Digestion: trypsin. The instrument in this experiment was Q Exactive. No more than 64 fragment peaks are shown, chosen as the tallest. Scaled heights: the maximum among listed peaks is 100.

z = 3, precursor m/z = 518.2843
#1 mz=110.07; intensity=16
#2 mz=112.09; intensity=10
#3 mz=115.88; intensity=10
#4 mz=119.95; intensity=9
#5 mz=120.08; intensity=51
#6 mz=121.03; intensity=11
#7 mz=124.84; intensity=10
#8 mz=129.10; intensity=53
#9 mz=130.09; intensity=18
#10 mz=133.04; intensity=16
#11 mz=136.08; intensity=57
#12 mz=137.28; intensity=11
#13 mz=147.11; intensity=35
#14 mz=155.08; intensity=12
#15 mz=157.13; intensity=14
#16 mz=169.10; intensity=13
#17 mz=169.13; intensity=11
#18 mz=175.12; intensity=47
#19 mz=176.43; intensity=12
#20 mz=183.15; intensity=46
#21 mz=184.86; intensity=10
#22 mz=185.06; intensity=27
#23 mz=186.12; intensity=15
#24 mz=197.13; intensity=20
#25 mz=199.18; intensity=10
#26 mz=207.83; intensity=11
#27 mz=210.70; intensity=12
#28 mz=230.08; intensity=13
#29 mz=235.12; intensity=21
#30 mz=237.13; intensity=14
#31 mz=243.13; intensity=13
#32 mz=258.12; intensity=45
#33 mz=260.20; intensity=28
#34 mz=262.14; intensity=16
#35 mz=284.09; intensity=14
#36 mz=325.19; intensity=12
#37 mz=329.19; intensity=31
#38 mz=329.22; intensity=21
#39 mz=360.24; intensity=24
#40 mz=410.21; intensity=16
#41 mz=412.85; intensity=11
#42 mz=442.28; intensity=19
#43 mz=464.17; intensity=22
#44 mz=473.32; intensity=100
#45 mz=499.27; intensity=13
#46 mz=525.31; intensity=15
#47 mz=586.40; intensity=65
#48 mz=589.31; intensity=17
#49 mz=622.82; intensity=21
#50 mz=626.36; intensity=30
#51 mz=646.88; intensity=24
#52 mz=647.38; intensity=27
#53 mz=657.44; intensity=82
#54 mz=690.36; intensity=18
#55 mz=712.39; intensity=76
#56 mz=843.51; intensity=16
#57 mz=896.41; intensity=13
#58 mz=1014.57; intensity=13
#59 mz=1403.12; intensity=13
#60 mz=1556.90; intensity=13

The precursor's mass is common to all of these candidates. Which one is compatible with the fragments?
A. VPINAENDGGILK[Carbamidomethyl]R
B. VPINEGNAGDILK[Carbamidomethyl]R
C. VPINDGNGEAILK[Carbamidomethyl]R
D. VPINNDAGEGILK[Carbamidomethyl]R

C.

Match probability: 90%
Interpreted peaks:
112.09 imm. R-NH3
169.13 a2
175.12 y1
197.13 b2
325.19 int(PIN)
329.22 y5++
360.24 y2
473.32 y3
499.27 y9-NH3++
586.40 y4
657.44 y5
843.51 y7
896.41 b9
1014.57 y9